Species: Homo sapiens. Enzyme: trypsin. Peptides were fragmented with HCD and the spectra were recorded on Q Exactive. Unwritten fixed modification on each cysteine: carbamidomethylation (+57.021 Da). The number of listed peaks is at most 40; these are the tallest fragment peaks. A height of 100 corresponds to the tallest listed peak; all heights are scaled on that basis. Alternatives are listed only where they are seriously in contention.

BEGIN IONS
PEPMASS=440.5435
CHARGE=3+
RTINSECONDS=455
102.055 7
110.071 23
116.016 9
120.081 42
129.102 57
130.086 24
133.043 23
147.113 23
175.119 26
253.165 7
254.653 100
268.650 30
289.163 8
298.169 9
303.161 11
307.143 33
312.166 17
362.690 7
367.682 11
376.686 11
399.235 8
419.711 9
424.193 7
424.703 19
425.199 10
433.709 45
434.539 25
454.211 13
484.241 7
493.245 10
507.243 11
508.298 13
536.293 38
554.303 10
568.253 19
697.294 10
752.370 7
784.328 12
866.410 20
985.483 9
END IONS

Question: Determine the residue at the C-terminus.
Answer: That is lysine (K).

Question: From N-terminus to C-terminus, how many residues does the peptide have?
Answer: Its length is 10 residues.

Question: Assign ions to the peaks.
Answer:
ion	m/z
y1	147.11
y2	307.14
y3	454.21
y4	568.25
y5	697.29
y6	784.33
b3	399.24
b4	536.29
b4^2+	268.65
b5^2+	312.17
b6	752.37
b6^2+	376.69
b7	866.41
b7^2+	433.71
b8^2+	507.24
y1-18	129.10
y1-17	130.09
b2-17	253.17
b5-18^2+	303.16
b6-18^2+	367.68
b7-18^2+	424.70
b7-17^2+	425.20
a4	508.30
prec-18^3+	434.54
immonium E	102.06
immonium H	110.07
immonium F	120.08
immonium C(cam)	133.04

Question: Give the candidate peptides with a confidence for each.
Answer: LREHSENFCK (0.99)